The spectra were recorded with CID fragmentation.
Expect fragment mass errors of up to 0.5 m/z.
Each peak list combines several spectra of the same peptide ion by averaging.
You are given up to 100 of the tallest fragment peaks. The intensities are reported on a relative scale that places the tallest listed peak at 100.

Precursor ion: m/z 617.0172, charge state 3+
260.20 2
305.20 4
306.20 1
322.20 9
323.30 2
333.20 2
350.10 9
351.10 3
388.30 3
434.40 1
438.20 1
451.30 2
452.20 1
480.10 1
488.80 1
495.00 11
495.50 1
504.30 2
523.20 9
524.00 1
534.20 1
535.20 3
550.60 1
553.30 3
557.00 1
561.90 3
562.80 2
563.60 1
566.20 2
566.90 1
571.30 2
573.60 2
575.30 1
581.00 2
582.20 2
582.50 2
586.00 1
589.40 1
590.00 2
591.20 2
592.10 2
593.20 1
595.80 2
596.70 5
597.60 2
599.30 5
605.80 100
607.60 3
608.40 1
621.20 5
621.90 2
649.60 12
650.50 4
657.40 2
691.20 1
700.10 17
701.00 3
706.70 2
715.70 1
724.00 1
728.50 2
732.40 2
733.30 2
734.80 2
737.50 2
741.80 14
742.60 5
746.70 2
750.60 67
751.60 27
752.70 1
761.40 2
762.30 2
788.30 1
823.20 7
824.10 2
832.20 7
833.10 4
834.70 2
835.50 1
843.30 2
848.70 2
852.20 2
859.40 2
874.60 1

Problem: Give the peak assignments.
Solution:
mz,ion
260.20,y2
523.20,y9++
649.60,y12++
700.10,y13++
750.60,y14++
832.20,y15++
350.10,b2
451.30,b3
852.20,b15++
591.20,b5-H2O
322.20,a2
741.80,y14-H2O++ or y14-NH3++
351.10,b2 iso1

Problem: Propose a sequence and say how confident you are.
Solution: WYTTGPVGLLTRPFIK
Conf.: 99%